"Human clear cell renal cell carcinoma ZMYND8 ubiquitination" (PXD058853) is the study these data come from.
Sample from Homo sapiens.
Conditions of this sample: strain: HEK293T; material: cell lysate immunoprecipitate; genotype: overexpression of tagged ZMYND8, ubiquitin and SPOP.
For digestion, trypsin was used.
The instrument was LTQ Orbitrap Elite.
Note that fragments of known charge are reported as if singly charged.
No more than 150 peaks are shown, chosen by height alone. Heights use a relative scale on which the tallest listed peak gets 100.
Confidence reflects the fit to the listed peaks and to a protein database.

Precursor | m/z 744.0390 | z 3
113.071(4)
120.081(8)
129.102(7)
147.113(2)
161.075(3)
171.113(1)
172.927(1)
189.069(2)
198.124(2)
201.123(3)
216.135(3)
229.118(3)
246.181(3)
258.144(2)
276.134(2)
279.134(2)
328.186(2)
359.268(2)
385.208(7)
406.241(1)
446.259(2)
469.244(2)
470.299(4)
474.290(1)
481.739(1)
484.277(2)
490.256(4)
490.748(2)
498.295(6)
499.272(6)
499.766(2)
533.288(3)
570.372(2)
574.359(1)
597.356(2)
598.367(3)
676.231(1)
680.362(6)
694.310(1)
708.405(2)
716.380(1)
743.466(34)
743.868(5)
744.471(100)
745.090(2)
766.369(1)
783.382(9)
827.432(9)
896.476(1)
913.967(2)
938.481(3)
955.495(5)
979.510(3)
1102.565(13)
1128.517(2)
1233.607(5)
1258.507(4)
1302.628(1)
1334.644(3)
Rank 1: GMSKPPANITMFQFFSGIEK
Assignment confidence: 99%
Molecular formula: C102H156N24O28S2
Calculated mass: 2229.0962 Da
Error: -0.5 ppm
Matched intensity: 33%
Bonds covered: 12 of 19
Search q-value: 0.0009
Protein match: Protein FAM98A (FAM98A, Q8NCA5)
Position in protein: 154-173
Precursor neutral mass: 2229.095 Da
Termini: one end was not made by the enzyme
Matched peaks: 120.081 Imm-F, 129.102 y1-H2O, 147.113 y1, 161.075 a2, 171.113 int GI, 189.069 b2, 198.124 int SK-H2O, 216.135 int SK, 258.144 y2-H2O, 276.134 int FQ, 446.259 y4, 469.244 y8-H2O++, 490.256 b10-H2O++, 490.748 b10-NH3++, 533.288 y5, 680.362 y6, 766.369 b8-NH3, 783.382 b8, 827.432 y7, 896.476 b9, 913.967 y16++, 938.481 y8-NH3, 955.495 y8, 979.510 b10-H2O, 1102.565 y9, 1233.607 y10, 1334.644 y11